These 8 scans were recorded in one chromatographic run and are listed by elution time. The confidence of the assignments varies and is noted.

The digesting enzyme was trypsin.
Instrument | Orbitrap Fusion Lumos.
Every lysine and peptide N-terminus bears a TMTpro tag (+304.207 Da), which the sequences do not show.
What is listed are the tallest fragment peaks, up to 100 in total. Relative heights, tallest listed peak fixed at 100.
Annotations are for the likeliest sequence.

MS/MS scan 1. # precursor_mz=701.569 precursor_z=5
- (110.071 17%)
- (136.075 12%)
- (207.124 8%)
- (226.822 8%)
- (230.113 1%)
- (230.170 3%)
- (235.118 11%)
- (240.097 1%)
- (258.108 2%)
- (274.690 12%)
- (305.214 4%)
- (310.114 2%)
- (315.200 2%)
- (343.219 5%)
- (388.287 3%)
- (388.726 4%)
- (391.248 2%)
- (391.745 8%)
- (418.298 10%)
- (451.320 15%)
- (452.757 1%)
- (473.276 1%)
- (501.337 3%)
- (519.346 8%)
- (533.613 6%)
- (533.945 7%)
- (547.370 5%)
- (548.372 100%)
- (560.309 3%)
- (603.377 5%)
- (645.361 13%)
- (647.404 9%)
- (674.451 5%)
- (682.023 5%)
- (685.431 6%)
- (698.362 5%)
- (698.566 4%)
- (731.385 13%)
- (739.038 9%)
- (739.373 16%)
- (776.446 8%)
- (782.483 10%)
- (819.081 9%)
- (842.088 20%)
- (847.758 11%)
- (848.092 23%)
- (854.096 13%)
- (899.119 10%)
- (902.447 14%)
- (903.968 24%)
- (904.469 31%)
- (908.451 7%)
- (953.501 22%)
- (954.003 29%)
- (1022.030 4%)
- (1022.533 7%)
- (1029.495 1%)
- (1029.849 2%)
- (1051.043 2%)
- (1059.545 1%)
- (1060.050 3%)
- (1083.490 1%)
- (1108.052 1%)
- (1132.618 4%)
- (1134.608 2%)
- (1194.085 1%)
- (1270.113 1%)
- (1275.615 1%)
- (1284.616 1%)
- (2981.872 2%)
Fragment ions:
y2: 548.372
b12^2+ isotope: 904.469
b13^2+ isotope: 954.003
b12^2+: 903.968
b13^2+: 953.501
imm H: 110.071
b16^3+ isotope: 739.373
y1: 451.320
y9^2+: 645.361
y11^2+: 731.385
y2^2+: 274.690
imm Y: 136.075
int(PH): 235.118
y4: 782.483
b1: 418.298
b3: 647.404
b16^3+: 739.038
b4: 776.446
y4^2+: 391.745
b2: 519.346
int(PH-CO): 207.124
y12^3+ isotope: 533.945
b14^2+ isotope: 1022.533
y3: 685.431
y12^3+: 533.613
y3^2+: 343.219
b14^2+: 1022.030
whole tag: 305.214
b7: 1132.618
b2-H2O: 501.337
y7^2+: 560.309
int(HGN[Deamidated]): 310.114
int(QE): 258.108
b16^2+: 1108.052
int(QE-H2O): 240.097
int(TQ): 230.113
y5^2+: 473.276
Proposed peptide: LTQEQLDNFRQEVHGN[Deamidated]GLSSYPHPK
Match confidence: almost certain

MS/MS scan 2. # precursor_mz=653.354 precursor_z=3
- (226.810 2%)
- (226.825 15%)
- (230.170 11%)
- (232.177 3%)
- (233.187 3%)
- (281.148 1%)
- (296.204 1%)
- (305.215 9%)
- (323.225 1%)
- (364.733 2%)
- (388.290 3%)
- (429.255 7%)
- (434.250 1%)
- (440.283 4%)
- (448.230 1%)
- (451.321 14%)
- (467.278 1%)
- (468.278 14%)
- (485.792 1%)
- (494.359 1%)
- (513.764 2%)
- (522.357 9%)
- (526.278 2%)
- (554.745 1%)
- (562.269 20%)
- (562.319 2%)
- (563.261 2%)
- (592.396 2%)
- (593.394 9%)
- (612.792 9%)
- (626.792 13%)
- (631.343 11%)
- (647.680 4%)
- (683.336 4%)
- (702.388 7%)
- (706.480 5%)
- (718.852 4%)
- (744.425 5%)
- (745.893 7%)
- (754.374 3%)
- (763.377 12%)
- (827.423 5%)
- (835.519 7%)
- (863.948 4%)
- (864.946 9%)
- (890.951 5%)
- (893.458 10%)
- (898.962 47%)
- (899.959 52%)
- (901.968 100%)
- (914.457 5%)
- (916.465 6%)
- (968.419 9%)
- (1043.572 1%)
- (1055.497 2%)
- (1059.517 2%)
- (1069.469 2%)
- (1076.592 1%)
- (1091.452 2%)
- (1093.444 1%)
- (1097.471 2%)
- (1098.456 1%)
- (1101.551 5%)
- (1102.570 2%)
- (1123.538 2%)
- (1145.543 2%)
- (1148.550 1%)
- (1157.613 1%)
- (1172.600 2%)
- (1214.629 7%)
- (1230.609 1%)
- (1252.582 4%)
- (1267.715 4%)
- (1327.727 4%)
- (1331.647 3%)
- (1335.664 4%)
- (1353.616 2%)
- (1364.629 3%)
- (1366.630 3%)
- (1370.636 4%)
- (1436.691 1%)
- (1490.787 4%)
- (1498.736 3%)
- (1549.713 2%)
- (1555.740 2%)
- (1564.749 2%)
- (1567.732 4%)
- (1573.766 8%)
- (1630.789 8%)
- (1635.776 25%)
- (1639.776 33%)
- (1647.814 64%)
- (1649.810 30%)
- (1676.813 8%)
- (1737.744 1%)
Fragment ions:
b1: 468.278
y1: 451.321
b2: 631.343
y3: 593.394
y2: 522.357
whole tag: 305.215
y11^2+: 745.893
y5: 835.519
y9: 1214.629
y4: 706.480
b3: 744.425
precursor-NH3^3+: 647.680
b8: 1252.582
a1: 440.283
y10: 1327.727
y11: 1490.787
b7: 1123.538
y7: 1043.572
b10: 1436.691
y8: 1157.613
Proposed peptide: YYLGNADEIAAK with a sodium ion in place of a proton (+21.982 Da); the site is not settled
Match confidence: highly likely

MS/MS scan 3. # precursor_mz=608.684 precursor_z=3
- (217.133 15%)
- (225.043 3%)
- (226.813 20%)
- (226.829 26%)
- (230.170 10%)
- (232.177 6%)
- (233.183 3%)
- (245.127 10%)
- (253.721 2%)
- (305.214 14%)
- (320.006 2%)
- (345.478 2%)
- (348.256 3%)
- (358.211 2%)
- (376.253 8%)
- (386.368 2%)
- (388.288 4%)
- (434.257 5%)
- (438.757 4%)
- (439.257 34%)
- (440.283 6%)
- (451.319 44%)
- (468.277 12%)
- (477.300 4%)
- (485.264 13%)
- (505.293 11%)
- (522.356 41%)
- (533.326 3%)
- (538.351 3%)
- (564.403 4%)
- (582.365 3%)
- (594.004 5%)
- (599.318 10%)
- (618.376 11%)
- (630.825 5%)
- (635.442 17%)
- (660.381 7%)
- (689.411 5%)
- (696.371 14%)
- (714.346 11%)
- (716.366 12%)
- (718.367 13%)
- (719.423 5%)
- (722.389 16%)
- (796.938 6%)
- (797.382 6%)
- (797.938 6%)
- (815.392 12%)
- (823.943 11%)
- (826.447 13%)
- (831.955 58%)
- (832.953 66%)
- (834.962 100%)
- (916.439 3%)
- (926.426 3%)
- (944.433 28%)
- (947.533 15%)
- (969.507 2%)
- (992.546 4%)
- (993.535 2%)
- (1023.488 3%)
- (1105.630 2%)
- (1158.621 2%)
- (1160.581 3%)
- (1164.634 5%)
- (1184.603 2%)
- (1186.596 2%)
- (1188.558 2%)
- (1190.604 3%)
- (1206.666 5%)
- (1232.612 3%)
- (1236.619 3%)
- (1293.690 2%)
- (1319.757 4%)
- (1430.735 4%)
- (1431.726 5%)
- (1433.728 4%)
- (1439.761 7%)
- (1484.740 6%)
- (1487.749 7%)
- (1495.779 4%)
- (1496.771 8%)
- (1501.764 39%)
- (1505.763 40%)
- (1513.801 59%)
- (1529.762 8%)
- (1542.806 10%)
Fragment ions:
y1: 451.319
whole tag: 305.214
b2: 505.293
b3: 618.376
b1: 376.253
y8^2+: 660.381
b4: 719.423
y7: 1206.666
a2: 477.300
y8: 1319.757
y2: 564.403
y5: 992.546
a1: 348.256
y6: 1105.630
b6: 969.507
Proposed peptide: AEITLDYQLK plus a sodium ion in place of a proton (+21.982 Da), site not determined
Match confidence: about even

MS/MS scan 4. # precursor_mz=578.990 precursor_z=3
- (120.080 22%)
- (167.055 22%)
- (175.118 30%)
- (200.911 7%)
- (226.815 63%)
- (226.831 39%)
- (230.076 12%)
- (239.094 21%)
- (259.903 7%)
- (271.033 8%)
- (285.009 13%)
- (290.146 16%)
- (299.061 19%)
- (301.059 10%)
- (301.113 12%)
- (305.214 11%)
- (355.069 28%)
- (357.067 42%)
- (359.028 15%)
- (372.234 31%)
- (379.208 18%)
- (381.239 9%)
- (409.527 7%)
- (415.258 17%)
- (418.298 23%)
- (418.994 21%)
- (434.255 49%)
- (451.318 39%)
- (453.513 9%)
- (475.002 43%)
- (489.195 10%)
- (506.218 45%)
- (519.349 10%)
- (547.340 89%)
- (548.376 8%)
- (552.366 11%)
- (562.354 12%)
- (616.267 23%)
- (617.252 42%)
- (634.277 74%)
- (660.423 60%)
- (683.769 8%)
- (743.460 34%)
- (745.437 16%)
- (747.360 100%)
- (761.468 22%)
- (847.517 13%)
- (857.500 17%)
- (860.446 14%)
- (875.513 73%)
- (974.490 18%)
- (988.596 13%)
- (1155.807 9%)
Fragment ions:
y6: 747.360
b2: 547.340
y5: 634.277
b5: 875.513
b3: 660.423
b1: 434.255
y4: 506.218
y5-NH3: 617.252
b4-H2O: 743.460
y1: 175.118
y5-H2O: 616.267
b4: 761.468
y8: 974.490
b5-H2O: 857.500
y2: 290.146
y7: 860.446
b6: 988.596
a5: 847.517
whole tag: 305.214
a2: 519.349
y4-NH3: 489.195
Proposed peptide: Q[Deamidated]ILTNIIQSEDR
Match confidence: almost certain

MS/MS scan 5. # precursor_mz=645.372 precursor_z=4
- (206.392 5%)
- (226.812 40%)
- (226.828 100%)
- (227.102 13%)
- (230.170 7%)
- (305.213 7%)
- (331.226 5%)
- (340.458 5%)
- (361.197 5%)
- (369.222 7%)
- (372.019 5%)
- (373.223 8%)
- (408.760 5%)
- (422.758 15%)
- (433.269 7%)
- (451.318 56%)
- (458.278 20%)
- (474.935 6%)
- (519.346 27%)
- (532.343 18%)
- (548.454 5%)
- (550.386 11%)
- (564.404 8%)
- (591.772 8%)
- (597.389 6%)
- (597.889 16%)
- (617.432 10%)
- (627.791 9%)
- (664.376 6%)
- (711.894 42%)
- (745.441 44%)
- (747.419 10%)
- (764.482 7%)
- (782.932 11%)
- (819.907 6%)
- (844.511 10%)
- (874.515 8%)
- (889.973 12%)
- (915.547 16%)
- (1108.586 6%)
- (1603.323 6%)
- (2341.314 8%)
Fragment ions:
y1: 451.318
b4: 745.441
y10^2+: 711.894
b2: 519.346
b6: 915.547
y2: 550.386
y12^2+: 782.932
y11^2+: 747.419
b5: 844.511
whole tag: 305.213
Proposed peptide: TIPEVAVAAPPVNDSLQVK and a sodium ion in place of a proton (+21.982 Da), position not fixed by the fragments
Match confidence: highly likely

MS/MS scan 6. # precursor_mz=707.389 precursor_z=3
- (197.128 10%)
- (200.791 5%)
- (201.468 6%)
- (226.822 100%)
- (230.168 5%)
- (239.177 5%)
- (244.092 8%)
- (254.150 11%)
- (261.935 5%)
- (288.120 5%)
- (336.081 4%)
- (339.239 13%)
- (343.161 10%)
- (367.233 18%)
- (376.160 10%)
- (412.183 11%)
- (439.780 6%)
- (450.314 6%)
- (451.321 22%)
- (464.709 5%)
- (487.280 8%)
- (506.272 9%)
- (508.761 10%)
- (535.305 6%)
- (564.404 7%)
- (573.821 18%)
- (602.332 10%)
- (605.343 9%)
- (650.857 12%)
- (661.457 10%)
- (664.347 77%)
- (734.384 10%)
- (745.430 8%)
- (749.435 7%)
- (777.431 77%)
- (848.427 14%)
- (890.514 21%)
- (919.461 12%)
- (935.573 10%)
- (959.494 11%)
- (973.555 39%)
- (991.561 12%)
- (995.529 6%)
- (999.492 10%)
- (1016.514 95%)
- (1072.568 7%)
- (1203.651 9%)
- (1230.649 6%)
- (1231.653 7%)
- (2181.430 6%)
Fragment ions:
y8: 1016.514
b4: 777.431
b3: 664.347
b6-H2O: 973.555
b5: 890.514
y6: 848.427
b6: 991.561
y7: 919.461
int(PANE): 412.183
int(NEV): 343.161
y2-NH3: 376.160
y8^2+: 508.761
y8-NH3: 999.492
y5: 734.384
y4: 605.343
y3: 506.272
int(NE): 244.092
a4: 749.435
y10 isotope: 1231.653
y10: 1230.649
b2: 535.305
Proposed peptide: TEELLTLPANEVLW[Dioxidation]R
Match confidence: highly likely

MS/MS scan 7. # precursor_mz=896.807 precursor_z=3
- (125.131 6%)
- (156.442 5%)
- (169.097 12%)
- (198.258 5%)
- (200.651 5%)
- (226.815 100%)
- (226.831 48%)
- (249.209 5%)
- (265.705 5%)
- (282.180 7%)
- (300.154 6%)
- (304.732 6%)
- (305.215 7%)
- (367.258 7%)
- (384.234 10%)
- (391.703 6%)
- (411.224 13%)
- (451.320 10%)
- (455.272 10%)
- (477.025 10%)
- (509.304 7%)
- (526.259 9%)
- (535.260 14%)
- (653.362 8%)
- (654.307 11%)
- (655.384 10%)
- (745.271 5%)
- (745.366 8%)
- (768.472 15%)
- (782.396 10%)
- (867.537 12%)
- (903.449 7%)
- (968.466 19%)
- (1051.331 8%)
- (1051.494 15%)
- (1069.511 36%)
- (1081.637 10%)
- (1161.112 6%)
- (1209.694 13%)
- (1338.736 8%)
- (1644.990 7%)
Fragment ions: no assignments
Proposed peptide: no reliable match

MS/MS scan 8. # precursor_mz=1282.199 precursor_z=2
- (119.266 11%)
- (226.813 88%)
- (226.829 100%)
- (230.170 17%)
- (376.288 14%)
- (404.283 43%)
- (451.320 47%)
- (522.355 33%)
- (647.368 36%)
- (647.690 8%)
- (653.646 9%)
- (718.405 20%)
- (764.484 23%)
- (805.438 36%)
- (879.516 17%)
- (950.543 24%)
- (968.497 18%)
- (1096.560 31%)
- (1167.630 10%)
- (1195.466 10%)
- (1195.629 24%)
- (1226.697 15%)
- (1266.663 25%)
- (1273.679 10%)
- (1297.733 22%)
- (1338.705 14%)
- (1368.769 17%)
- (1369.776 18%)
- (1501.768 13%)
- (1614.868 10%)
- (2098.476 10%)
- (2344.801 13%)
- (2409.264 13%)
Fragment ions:
y1: 451.320
b1: 404.283
b5: 805.438
b3: 647.368
y2: 522.355
b7: 1096.560
b9: 1266.663
y6: 950.543
b8: 1195.629
y4: 764.484
y9: 1297.733
b4: 718.405
b6: 968.497
y10 isotope: 1369.776
y10: 1368.769
y5: 879.516
y8: 1226.697
a1: 376.288
a8: 1167.630
precursor-NH3^2+: 1273.679
Proposed peptide: VQN[Deamidated]ASYQVAAYLADEIAK
Match confidence: more likely than not
Lower-ranked matches: VQ[Deamidated]NASYQVAAYLADEIAK (less likely)